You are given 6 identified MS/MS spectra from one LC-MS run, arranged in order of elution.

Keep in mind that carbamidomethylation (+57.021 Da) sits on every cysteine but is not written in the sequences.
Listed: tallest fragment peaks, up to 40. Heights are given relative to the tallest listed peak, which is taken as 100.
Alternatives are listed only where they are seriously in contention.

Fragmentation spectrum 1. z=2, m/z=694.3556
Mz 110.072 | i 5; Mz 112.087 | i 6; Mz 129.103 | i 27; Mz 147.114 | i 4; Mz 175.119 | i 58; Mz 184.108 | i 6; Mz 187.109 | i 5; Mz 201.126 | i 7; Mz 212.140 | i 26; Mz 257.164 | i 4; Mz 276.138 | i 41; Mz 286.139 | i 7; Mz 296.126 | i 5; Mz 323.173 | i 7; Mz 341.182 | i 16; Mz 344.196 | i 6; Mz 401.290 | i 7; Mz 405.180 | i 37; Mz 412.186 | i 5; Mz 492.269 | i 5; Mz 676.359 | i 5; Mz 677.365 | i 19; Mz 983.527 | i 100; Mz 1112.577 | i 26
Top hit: M[+15.9949]KEPNQQDLIR (prob. 0.90)
Molecular formula: C57H98N18O20S
Protein: Transcriptional regulator, LysR family (Pden_3972, A1B944)
Taxon: Paracoccus denitrificans
Peak assignments:
Mz 110.072 | i 5 | assignment unassigned; Mz 112.087 | i 6 | assignment Imm-R-17; Mz 129.103 | i 27 | assignment unassigned; Mz 147.114 | i 4 | assignment unassigned; Mz 175.119 | i 58 | assignment y1; Mz 184.108 | i 6 | assignment unassigned; Mz 187.109 | i 5 | assignment unassigned; Mz 201.126 | i 7 | assignment unassigned; Mz 212.140 | i 26 | assignment b2-64; Mz 257.164 | i 4 | assignment unassigned; Mz 276.138 | i 41 | assignment b2; Mz 286.139 | i 7 | assignment unassigned; Mz 296.126 | i 5 | assignment unassigned; Mz 323.173 | i 7 | assignment unassigned; Mz 341.182 | i 16 | assignment b3-64; Mz 344.196 | i 6 | assignment unassigned; Mz 401.290 | i 7 | assignment y3; Mz 405.180 | i 37 | assignment b3; Mz 412.186 | i 5 | assignment unassigned; Mz 492.269 | i 5 | assignment y8(2+); Mz 676.359 | i 5 | assignment unassigned; Mz 677.365 | i 19 | assignment unassigned; Mz 983.527 | i 100 | assignment y8; Mz 1112.577 | i 26 | assignment y9

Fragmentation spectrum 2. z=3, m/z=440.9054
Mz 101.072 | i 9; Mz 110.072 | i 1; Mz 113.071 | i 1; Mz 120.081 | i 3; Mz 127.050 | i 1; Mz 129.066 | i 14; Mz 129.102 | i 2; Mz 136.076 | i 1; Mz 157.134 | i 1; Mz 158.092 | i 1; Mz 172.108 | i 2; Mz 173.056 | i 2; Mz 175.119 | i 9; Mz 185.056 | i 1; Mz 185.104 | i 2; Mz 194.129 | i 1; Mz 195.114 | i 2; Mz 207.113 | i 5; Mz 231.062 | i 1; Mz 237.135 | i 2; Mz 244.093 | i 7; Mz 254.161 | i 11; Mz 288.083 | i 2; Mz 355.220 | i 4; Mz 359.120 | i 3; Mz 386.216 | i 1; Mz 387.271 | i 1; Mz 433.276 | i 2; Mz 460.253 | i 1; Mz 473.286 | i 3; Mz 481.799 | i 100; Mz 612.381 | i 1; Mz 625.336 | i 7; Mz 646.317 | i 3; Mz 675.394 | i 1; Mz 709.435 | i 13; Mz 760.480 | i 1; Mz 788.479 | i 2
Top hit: AGDDPRPPQVLR (prob. 0.99)
Molecular formula: C56H93N19O18
Protein: Phenylalanine--tRNA ligase alpha subunit (pheS, A1B4B8)
Taxon: Paracoccus denitrificans
Peak assignments:
Mz 101.072 | i 9 | assignment a2; Mz 110.072 | i 1 | assignment unassigned; Mz 113.071 | i 1 | assignment unassigned; Mz 120.081 | i 3 | assignment unassigned; Mz 127.050 | i 1 | assignment unassigned; Mz 129.066 | i 14 | assignment b2; Mz 129.102 | i 2 | assignment unassigned; Mz 136.076 | i 1 | assignment unassigned; Mz 157.134 | i 1 | assignment unassigned; Mz 158.092 | i 1 | assignment y1-17; Mz 172.108 | i 2 | assignment unassigned; Mz 173.056 | i 2 | assignment internal GD; Mz 175.119 | i 9 | assignment y1; Mz 185.056 | i 1 | assignment unassigned; Mz 185.104 | i 2 | assignment unassigned; Mz 194.129 | i 1 | assignment unassigned; Mz 195.114 | i 2 | assignment internal PP; Mz 207.113 | i 5 | assignment unassigned; Mz 231.062 | i 1 | assignment internal DD; Mz 237.135 | i 2 | assignment unassigned; Mz 244.093 | i 7 | assignment b3; Mz 254.161 | i 11 | assignment internal PR; Mz 288.083 | i 2 | assignment internal GDD; Mz 355.220 | i 4 | assignment y6(2+); Mz 359.120 | i 3 | assignment b4; Mz 386.216 | i 1 | assignment unassigned; Mz 387.271 | i 1 | assignment y3; Mz 433.276 | i 2 | assignment y7(2+); Mz 460.253 | i 1 | assignment unassigned; Mz 473.286 | i 3 | assignment y8-17(2+); Mz 481.799 | i 100 | assignment y8(2+); Mz 612.381 | i 1 | assignment y5; Mz 625.336 | i 7 | assignment y11(2+); Mz 646.317 | i 3 | assignment unassigned; Mz 675.394 | i 1 | assignment internal PRPPQV; Mz 709.435 | i 13 | assignment y6; Mz 760.480 | i 1 | assignment unassigned; Mz 788.479 | i 2 | assignment unassigned

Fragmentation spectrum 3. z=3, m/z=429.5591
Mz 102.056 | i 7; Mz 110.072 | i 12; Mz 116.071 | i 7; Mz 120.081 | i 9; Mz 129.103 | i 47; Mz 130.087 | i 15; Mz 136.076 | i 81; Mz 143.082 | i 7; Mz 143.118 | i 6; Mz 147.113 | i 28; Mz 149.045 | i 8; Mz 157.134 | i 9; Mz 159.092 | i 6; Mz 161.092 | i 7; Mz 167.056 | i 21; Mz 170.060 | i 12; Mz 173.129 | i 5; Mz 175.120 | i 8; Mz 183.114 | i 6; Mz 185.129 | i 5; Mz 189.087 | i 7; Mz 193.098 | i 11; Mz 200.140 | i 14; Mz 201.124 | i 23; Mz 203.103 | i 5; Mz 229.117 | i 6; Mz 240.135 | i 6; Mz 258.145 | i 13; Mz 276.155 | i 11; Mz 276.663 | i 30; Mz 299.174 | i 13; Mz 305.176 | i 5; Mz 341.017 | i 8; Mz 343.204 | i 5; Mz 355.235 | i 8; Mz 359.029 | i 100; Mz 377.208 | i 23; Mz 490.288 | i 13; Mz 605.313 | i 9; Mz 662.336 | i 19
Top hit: LKGYYGDLTEK (prob. 0.99)
Molecular formula: C59H91N13O19
Protein: Small ribosomal subunit protein uS4 (rpsD, A1BA23)
Taxon: Paracoccus denitrificans
Peak assignments:
Mz 102.056 | i 7 | assignment Imm-E; Mz 110.072 | i 12 | assignment unassigned; Mz 116.071 | i 7 | assignment unassigned; Mz 120.081 | i 9 | assignment unassigned; Mz 129.103 | i 47 | assignment y1-18; Mz 130.087 | i 15 | assignment y1-17; Mz 136.076 | i 81 | assignment Imm-Y; Mz 143.082 | i 7 | assignment unassigned; Mz 143.118 | i 6 | assignment unassigned; Mz 147.113 | i 28 | assignment y1; Mz 149.045 | i 8 | assignment unassigned; Mz 157.134 | i 9 | assignment unassigned; Mz 159.092 | i 6 | assignment unassigned; Mz 161.092 | i 7 | assignment unassigned; Mz 167.056 | i 21 | assignment unassigned; Mz 170.060 | i 12 | assignment unassigned; Mz 173.129 | i 5 | assignment unassigned; Mz 175.120 | i 8 | assignment unassigned; Mz 183.114 | i 6 | assignment unassigned; Mz 185.129 | i 5 | assignment unassigned; Mz 189.087 | i 7 | assignment unassigned; Mz 193.098 | i 11 | assignment unassigned; Mz 200.140 | i 14 | assignment unassigned; Mz 201.124 | i 23 | assignment unassigned; Mz 203.103 | i 5 | assignment unassigned; Mz 229.117 | i 6 | assignment unassigned; Mz 240.135 | i 6 | assignment unassigned; Mz 258.145 | i 13 | assignment y2-18; Mz 276.155 | i 11 | assignment y2; Mz 276.663 | i 30 | assignment unassigned; Mz 299.174 | i 13 | assignment unassigned; Mz 305.176 | i 5 | assignment unassigned; Mz 341.017 | i 8 | assignment unassigned; Mz 343.204 | i 5 | assignment unassigned; Mz 355.235 | i 8 | assignment unassigned; Mz 359.029 | i 100 | assignment unassigned; Mz 377.208 | i 23 | assignment y3; Mz 490.288 | i 13 | assignment y4; Mz 605.313 | i 9 | assignment y5; Mz 662.336 | i 19 | assignment y6

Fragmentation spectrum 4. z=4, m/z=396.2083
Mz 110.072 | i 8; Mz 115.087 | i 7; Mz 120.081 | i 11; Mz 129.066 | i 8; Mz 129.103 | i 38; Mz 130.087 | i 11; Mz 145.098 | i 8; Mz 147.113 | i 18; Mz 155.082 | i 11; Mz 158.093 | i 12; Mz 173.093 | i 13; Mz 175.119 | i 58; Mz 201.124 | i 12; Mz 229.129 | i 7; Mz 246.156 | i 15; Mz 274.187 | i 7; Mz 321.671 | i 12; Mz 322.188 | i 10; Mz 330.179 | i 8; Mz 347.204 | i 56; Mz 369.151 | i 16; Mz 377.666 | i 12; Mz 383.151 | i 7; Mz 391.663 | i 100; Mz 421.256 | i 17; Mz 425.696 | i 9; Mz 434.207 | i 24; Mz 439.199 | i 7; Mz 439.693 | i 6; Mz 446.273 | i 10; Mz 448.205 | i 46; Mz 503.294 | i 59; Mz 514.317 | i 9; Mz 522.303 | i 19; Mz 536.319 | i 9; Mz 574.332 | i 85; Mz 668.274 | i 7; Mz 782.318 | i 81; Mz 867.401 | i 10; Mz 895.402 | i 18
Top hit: SHRDDGNLIAGVTAR (prob. 0.99)
Molecular formula: C64H108N24O23
Protein: Tol-Pal system protein TolQ (tolQ, A1AZV1)
Taxon: Paracoccus denitrificans
Peak assignments:
Mz 110.072 | i 8 | assignment Imm-H; Mz 115.087 | i 7 | assignment unassigned; Mz 120.081 | i 11 | assignment unassigned; Mz 129.066 | i 8 | assignment internal AG; Mz 129.103 | i 38 | assignment unassigned; Mz 130.087 | i 11 | assignment unassigned; Mz 145.098 | i 8 | assignment internal TA-28; Mz 147.113 | i 18 | assignment unassigned; Mz 155.082 | i 11 | assignment internal TA-18; Mz 158.093 | i 12 | assignment y1-17; Mz 173.093 | i 13 | assignment internal TA; Mz 175.119 | i 58 | assignment y1; Mz 201.124 | i 12 | assignment internal VT; Mz 229.129 | i 7 | assignment y2-17; Mz 246.156 | i 15 | assignment y2; Mz 274.187 | i 7 | assignment unassigned; Mz 321.671 | i 12 | assignment unassigned; Mz 322.188 | i 10 | assignment unassigned; Mz 330.179 | i 8 | assignment y3-17; Mz 347.204 | i 56 | assignment y3; Mz 369.151 | i 16 | assignment unassigned; Mz 377.666 | i 12 | assignment unassigned; Mz 383.151 | i 7 | assignment b7-17(2+); Mz 391.663 | i 100 | assignment b7(2+); Mz 421.256 | i 17 | assignment unassigned; Mz 425.696 | i 9 | assignment unassigned; Mz 434.207 | i 24 | assignment unassigned; Mz 439.199 | i 7 | assignment b8-18(2+); Mz 439.693 | i 6 | assignment b8-17(2+); Mz 446.273 | i 10 | assignment y4; Mz 448.205 | i 46 | assignment b8(2+); Mz 503.294 | i 59 | assignment y5; Mz 514.317 | i 9 | assignment unassigned; Mz 522.303 | i 19 | assignment unassigned; Mz 536.319 | i 9 | assignment unassigned; Mz 574.332 | i 85 | assignment y6; Mz 668.274 | i 7 | assignment b6; Mz 782.318 | i 81 | assignment b7; Mz 867.401 | i 10 | assignment unassigned; Mz 895.402 | i 18 | assignment b8

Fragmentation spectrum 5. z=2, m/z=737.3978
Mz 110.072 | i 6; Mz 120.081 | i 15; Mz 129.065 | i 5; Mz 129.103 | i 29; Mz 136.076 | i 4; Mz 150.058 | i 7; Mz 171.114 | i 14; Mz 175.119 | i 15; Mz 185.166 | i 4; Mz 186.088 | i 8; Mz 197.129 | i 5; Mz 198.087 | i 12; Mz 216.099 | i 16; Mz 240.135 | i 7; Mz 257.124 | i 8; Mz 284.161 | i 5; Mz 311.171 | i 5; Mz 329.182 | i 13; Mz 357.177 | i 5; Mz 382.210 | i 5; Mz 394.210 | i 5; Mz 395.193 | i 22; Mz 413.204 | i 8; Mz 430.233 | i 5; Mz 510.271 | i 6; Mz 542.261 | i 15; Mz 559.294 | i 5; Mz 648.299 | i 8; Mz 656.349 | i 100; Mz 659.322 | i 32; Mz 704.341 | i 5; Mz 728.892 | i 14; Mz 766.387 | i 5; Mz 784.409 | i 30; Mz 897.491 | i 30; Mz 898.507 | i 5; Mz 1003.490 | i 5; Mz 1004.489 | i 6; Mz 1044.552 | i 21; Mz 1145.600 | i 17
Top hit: QSLTFLQPGQQAR (prob. 0.99)
Molecular formula: C64H104N20O20
Protein: Putative FecR (Pden_1630, A1B2I4)
Taxon: Paracoccus denitrificans
Peak assignments:
Mz 110.072 | i 6 | assignment unassigned; Mz 120.081 | i 15 | assignment Imm-F; Mz 129.065 | i 5 | assignment unassigned; Mz 129.103 | i 29 | assignment unassigned; Mz 136.076 | i 4 | assignment unassigned; Mz 150.058 | i 7 | assignment unassigned; Mz 171.114 | i 14 | assignment unassigned; Mz 175.119 | i 15 | assignment y1; Mz 185.166 | i 4 | assignment unassigned; Mz 186.088 | i 8 | assignment internal GQ; Mz 197.129 | i 5 | assignment unassigned; Mz 198.087 | i 12 | assignment b2-18; Mz 216.099 | i 16 | assignment b2; Mz 240.135 | i 7 | assignment unassigned; Mz 257.124 | i 8 | assignment internal QQ; Mz 284.161 | i 5 | assignment unassigned; Mz 311.171 | i 5 | assignment b3-18; Mz 329.182 | i 13 | assignment b3; Mz 357.177 | i 5 | assignment unassigned; Mz 382.210 | i 5 | assignment unassigned; Mz 394.210 | i 5 | assignment unassigned; Mz 395.193 | i 22 | assignment unassigned; Mz 413.204 | i 8 | assignment b4-17; Mz 430.233 | i 5 | assignment b4; Mz 510.271 | i 6 | assignment unassigned; Mz 542.261 | i 15 | assignment y5-17; Mz 559.294 | i 5 | assignment y5; Mz 648.299 | i 8 | assignment unassigned; Mz 656.349 | i 100 | assignment y6; Mz 659.322 | i 32 | assignment unassigned; Mz 704.341 | i 5 | assignment unassigned; Mz 728.892 | i 14 | assignment p-17(2+); Mz 766.387 | i 5 | assignment unassigned; Mz 784.409 | i 30 | assignment y7; Mz 897.491 | i 30 | assignment y8; Mz 898.507 | i 5 | assignment unassigned; Mz 1003.490 | i 5 | assignment unassigned; Mz 1004.489 | i 6 | assignment unassigned; Mz 1044.552 | i 21 | assignment y9; Mz 1145.600 | i 17 | assignment y10

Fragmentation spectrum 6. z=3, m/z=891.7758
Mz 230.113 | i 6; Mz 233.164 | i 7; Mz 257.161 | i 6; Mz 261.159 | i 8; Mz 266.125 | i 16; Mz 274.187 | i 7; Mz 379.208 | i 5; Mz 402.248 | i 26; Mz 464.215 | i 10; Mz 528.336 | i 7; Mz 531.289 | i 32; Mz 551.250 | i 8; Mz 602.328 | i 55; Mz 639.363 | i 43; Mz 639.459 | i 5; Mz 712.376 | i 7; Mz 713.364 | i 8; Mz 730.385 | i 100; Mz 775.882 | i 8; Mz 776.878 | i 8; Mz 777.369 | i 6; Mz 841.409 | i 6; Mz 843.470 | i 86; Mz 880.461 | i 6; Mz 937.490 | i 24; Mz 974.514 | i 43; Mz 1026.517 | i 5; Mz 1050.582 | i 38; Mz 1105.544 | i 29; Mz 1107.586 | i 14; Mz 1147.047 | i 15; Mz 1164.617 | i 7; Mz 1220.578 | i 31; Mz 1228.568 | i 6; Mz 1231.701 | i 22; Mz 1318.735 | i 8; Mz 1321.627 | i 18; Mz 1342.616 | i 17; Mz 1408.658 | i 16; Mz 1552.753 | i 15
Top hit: FLIHQPSGGIGGTSTDMMIQAEQVR (prob. 0.99)
Molecular formula: C114H185N33O37S2
Protein: ATP-dependent Clp protease proteolytic subunit (clpP, A1AXZ0)
Taxon: Paracoccus denitrificans
Peak assignments:
Mz 230.113 | i 6 | assignment unassigned; Mz 233.164 | i 7 | assignment a2; Mz 257.161 | i 6 | assignment y2-17; Mz 261.159 | i 8 | assignment b2; Mz 266.125 | i 16 | assignment internal HQ; Mz 274.187 | i 7 | assignment y2; Mz 379.208 | i 5 | assignment internal IHQ; Mz 402.248 | i 26 | assignment y3; Mz 464.215 | i 10 | assignment unassigned; Mz 528.336 | i 7 | assignment unassigned; Mz 531.289 | i 32 | assignment y4; Mz 551.250 | i 8 | assignment unassigned; Mz 602.328 | i 55 | assignment y5; Mz 639.363 | i 43 | assignment b5; Mz 639.459 | i 5 | assignment unassigned; Mz 712.376 | i 7 | assignment y6-18; Mz 713.364 | i 8 | assignment y6-17; Mz 730.385 | i 100 | assignment y6; Mz 775.882 | i 8 | assignment b16-18(2+); Mz 776.878 | i 8 | assignment unassigned; Mz 777.369 | i 6 | assignment unassigned; Mz 841.409 | i 6 | assignment b17-18(2+); Mz 843.470 | i 86 | assignment y7; Mz 880.461 | i 6 | assignment b8; Mz 937.490 | i 24 | assignment b9; Mz 974.514 | i 43 | assignment y8; Mz 1026.517 | i 5 | assignment unassigned; Mz 1050.582 | i 38 | assignment b10; Mz 1105.544 | i 29 | assignment y9; Mz 1107.586 | i 14 | assignment b11; Mz 1147.047 | i 15 | assignment unassigned; Mz 1164.617 | i 7 | assignment b12; Mz 1220.578 | i 31 | assignment y10; Mz 1228.568 | i 6 | assignment unassigned; Mz 1231.701 | i 22 | assignment unassigned; Mz 1318.735 | i 8 | assignment unassigned; Mz 1321.627 | i 18 | assignment y11; Mz 1342.616 | i 17 | assignment unassigned; Mz 1408.658 | i 16 | assignment y12; Mz 1552.753 | i 15 | assignment unassigned
Probable co-eluting peptide: GDKYSPSQISAFILQK (2+, m/z 891.47): b4 464.215, b5 551.250, y11 1231.701, y12 1318.735

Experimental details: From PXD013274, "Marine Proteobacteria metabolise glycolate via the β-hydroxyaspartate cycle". The sample was taken from Paracoccus denitrificans PD1222. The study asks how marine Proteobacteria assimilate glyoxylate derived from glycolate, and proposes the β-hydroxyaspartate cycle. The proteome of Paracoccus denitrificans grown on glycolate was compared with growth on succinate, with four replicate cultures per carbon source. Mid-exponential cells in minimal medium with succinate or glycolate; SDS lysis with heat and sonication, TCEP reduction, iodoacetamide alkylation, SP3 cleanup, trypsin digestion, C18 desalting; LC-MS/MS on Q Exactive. Sample details: strain: PD1222; material: cells; time: mid-exponential phase; extract: SDS lysate, tryptic peptides (SP3). The digest was prepared with trypsin. Which instrument? Q Exactive.